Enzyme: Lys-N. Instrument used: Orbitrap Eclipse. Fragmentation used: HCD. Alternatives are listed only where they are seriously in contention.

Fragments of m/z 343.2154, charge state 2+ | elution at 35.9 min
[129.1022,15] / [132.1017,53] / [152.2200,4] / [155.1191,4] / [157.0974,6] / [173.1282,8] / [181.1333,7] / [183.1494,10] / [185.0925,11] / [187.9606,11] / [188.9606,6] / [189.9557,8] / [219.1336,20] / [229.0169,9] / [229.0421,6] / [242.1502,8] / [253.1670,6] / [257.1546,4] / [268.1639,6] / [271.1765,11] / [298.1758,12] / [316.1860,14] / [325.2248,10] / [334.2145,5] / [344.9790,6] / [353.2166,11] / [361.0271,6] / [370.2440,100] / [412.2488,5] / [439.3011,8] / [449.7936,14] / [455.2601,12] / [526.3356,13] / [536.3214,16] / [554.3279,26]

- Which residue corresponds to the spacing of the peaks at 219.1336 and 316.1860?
  The gap amounts to 97.0524; the matching residue is proline (P) at residue mass 97.0528.

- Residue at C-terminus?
  Leucine or isoleucine, written L/I.

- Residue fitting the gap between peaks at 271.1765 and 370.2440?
  That is a gap of 99.0675, so it matches valine (V) (residue mass 99.0684).

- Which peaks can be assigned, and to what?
  370.2440,b4
132.1017,y1
554.3279,b6
219.1336,y2
536.3214,b6-H2O
316.1860,y3
526.3356,a6
298.1758,y3-H2O
271.1765,b3
185.0925,internal PS
353.2166,b4-NH3
242.1502,internal AAV
157.0974,internal PS-CO
253.1670,b3-H2O
268.1639,internal AVP

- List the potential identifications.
  1) KAAVPSI	0.98

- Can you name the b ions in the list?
  b3, b4 and b6.

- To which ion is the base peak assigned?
  At m/z 370.2440: b4, corresponding to the first 4 residues (KAAV), charge 1+.

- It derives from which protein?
  Phosphoglycerate kinase 1 (PGK1, P00558), residues 41 to 47.